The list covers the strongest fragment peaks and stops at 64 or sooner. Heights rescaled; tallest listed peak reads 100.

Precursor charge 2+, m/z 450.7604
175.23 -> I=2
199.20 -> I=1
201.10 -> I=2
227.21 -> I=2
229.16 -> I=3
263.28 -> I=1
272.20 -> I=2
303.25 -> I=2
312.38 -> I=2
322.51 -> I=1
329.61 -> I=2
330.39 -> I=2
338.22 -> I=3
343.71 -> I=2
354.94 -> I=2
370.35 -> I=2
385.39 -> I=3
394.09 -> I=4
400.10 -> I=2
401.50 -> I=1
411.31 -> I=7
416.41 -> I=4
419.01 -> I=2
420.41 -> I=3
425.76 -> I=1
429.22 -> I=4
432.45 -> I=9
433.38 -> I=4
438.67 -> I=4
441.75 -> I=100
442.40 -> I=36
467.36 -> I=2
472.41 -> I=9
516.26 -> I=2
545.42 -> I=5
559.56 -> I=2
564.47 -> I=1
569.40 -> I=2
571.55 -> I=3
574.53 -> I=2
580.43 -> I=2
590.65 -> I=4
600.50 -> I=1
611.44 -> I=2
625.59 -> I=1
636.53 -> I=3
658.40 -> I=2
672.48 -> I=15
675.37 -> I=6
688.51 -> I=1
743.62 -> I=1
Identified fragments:
* 201.10 = a2
* 229.16 = b2
* 385.39 = y3
* 411.31 = b4-H2O
* 429.22 = b4
* 441.75 = precursor-H2O²⁺
* 472.41 = y4
* 516.26 = b5
* 672.48 = y6
Leading candidate: EVVTSPLR, possible or ELIELQR, unlikely
Precursor neutral mass: 899.506 Da

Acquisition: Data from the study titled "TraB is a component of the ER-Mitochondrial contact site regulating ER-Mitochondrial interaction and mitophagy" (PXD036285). Species: Arabidopsis thaliana. The sample: material: cell suspension culture; strain: PSB-D. For digestion, trypsin was used. Source instrument: LTQ Orbitrap Velos. Fragment tolerance: 0.5 m/z.